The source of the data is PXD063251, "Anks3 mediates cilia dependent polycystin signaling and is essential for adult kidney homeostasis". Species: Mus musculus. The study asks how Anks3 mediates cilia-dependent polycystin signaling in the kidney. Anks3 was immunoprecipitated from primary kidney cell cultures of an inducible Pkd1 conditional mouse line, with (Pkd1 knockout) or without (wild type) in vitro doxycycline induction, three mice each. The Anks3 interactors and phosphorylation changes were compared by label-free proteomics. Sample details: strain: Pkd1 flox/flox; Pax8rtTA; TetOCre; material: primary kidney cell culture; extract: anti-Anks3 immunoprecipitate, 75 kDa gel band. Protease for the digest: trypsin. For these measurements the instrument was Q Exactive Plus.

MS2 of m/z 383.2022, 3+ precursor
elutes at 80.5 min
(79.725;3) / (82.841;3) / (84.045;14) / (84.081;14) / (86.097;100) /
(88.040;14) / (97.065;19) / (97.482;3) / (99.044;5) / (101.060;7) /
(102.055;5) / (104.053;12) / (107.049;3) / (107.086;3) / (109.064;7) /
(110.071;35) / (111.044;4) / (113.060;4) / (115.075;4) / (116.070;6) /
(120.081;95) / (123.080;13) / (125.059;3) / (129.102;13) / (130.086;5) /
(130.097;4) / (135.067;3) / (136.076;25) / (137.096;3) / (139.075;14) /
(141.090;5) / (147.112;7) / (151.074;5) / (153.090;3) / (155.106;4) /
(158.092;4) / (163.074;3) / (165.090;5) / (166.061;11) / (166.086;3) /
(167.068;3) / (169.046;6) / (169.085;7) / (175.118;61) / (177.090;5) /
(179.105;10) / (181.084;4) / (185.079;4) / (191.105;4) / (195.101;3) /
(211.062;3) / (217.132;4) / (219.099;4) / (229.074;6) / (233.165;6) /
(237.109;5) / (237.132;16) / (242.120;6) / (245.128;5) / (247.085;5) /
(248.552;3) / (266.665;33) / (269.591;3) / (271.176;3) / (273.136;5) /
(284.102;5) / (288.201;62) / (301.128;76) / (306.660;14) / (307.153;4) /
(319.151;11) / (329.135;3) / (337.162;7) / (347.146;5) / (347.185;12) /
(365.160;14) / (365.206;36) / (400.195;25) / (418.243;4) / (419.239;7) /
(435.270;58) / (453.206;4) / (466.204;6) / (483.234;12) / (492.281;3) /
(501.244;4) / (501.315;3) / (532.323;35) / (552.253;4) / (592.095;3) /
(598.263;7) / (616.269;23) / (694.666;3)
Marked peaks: 86.097: L/I immonium; 88.040: D immonium; 110.071: H immonium; 120.081: F immonium; 136.076: Y immonium; 158.092: y1-NH3; 175.118: y1; 217.132: int(PF-CO); 237.132: int(HV); 242.120: b4-H2O(2+); 245.128: int(PF); 266.665: y4(2+); 271.176: y2-NH3; 273.136: a2; 288.201: y2; 301.128: b2; 400.195: b3; 418.243: y3-NH3; 435.270: y3; 453.206: int(HVTD); 483.234: b4-H2O; 501.244: b4; 532.323: y4; 598.263: b5-H2O; 616.269: b5
Rank 1: YHVTDPFIR
Posterior probability: 0.99
Molecular formula: C54H78N14O14
Calculated mass: 1146.5822 Da
Error: +2.2 ppm
Share of listed intensity explained: 62%
Protein's organism: Mus musculus
Precursor neutral mass: 1146.585 Da
Order not fixed by the main ion series: Y1-H2